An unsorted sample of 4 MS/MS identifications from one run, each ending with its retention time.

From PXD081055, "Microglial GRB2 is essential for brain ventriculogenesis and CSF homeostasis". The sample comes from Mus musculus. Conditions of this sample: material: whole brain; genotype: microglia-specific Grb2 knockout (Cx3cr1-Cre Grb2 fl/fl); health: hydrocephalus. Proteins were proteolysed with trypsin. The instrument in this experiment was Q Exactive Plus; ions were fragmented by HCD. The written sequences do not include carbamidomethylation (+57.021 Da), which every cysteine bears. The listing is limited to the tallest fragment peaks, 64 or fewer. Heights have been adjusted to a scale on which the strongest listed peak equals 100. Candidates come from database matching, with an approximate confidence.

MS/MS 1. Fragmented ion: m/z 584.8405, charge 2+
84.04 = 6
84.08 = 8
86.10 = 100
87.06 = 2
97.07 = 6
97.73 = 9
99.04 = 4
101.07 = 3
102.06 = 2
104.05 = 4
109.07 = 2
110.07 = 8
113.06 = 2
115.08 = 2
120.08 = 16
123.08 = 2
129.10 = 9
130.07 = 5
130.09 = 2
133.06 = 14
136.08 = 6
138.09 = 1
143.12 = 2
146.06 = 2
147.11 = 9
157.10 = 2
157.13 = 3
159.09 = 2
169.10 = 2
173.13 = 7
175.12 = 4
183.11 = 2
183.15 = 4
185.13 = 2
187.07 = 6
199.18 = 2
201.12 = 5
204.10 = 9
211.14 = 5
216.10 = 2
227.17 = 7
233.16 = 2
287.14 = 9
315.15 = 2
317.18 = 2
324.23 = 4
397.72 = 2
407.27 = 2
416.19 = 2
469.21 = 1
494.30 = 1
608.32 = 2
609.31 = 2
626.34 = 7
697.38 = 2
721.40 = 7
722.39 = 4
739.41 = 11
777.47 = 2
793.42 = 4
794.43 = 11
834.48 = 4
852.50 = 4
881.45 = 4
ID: QWTPLIILAN (confident, 99%)
Explained peaks: 84.04 Imm-Q-NH3, 86.10 Imm-L/I, 87.06 Imm-N, 101.07 a1, 133.06 y1, 157.13 int(LA-CO), 159.09 Imm-W, 183.15 int(PL-CO), 185.13 int(LA), 187.07 y2-NH3, 199.18 int(LI-CO), 204.10 y2, 211.14 int(PL), 227.17 int(LI), 315.15 b2, 317.18 y3, 324.23 int(PLI), 416.19 b3, 608.32 b5-H2O, 609.31 b5-NH3, 626.34 b5, 721.40 b6-H2O, 722.39 b6-NH3, 739.41 b6, 852.50 b7
Elution time: 157.7 minutes

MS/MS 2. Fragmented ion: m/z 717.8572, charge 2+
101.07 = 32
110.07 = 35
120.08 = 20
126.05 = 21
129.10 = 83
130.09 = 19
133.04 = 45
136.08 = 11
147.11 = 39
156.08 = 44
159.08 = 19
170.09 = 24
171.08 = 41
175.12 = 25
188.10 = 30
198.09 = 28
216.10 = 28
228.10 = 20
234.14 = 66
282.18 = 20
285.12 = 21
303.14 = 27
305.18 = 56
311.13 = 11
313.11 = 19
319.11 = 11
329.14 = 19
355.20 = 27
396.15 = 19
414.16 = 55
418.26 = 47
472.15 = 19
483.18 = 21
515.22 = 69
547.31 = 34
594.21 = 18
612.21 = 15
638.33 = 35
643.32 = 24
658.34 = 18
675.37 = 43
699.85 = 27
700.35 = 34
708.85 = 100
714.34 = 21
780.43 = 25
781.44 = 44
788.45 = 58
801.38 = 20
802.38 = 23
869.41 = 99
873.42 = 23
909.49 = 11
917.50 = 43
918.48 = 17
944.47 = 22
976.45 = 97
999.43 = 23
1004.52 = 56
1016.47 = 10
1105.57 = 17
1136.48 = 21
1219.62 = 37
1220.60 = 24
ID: QSGGTSEIQELASK (confident, 99%)
Explained peaks: 101.07 a1, 129.10 y1-H2O, 130.09 y1-NH3, 147.11 y1, 159.08 int(GT), 188.10 a2, 198.09 b2-H2O, 216.10 b2, 234.14 y2, 305.18 y3, 313.11 b4-NH3, 414.16 b5-NH3, 418.26 y4, 547.31 y5, 658.34 y6-NH3, 675.37 y6, 708.85 precursor-H2O++, 788.45 y7, 917.50 y8, 999.43 b10-H2O, 1004.52 y9, 1105.57 y10, 1219.62 y12
Elution time: 61.7 minutes

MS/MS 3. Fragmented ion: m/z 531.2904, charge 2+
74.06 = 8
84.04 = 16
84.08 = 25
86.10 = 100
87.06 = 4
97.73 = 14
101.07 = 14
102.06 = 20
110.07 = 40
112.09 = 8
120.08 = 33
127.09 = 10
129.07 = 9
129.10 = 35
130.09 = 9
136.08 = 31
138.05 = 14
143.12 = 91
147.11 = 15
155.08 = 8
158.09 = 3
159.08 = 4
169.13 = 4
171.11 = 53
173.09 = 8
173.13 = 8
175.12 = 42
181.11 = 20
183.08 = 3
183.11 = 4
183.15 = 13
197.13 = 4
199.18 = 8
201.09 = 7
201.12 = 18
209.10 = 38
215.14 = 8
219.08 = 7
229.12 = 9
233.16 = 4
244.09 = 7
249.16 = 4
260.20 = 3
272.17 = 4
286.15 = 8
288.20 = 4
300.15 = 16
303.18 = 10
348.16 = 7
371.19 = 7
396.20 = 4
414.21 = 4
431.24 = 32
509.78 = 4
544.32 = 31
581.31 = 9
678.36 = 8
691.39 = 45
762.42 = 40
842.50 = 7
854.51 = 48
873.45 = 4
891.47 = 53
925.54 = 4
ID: AVEAFIQQR (confident, 99%)
Explained peaks: 84.04 Imm-E-H2O, 86.10 Imm-L/I, 101.07 Imm-Q, 102.06 Imm-E, 112.09 Imm-R-NH3, 120.08 Imm-F, 143.12 a2, 158.09 y1-NH3, 171.11 b2, 173.09 int(EA-CO), 175.12 y1, 183.08 int(EA-H2O), 201.09 int(EA), 201.12 int(VE-CO), 229.12 int(VE), 286.15 y2-NH3, 300.15 b3, 303.18 y2, 348.16 int(EAF), 371.19 b4, 414.21 y3-NH3, 431.24 y3, 544.32 y4, 691.39 y5, 762.42 y6, 891.47 y7
Elution time: 57.0 minutes

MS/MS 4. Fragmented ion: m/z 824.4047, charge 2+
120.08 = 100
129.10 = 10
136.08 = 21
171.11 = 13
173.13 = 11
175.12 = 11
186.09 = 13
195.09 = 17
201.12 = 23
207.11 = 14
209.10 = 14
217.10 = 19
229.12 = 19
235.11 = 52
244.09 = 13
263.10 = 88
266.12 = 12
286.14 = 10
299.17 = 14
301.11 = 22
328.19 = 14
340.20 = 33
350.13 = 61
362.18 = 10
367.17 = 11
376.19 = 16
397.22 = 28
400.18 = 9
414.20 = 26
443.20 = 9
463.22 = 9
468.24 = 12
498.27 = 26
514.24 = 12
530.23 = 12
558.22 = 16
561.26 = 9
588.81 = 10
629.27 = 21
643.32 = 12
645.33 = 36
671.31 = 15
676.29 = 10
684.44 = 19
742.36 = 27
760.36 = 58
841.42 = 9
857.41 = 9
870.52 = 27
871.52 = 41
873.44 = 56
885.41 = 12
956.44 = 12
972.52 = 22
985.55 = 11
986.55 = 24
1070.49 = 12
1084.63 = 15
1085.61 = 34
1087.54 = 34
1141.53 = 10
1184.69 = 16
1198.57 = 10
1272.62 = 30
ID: FDLGQDVIDFTGHAL (confident, 99%)
Explained peaks: 120.08 Imm-F, 171.11 int(LG), 186.09 int(GQ), 195.09 int(GH), 201.12 int(DL-CO), 209.10 int(HA), 229.12 int(DL), 235.11 a2, 244.09 int(QD), 263.10 b2, 266.12 int(GHA), 286.14 int(DLG), 299.17 int(LGQ), 301.11 int(GQD), 328.19 int(DVI), 340.20 y3, 367.17 int(TGHA), 376.19 b3, 397.22 y4, 400.18 int(GQDV), 414.20 int(DLGQ), 443.20 int(FTGH), 498.27 y5, 561.26 b5, 645.33 y6, 676.29 b6, 742.36 y7-H2O, 760.36 y7, 873.44 y8, 972.52 y9, 1087.54 y10, 1198.57 y11-NH3, 1272.62 y12
Elution time: 156.2 minutes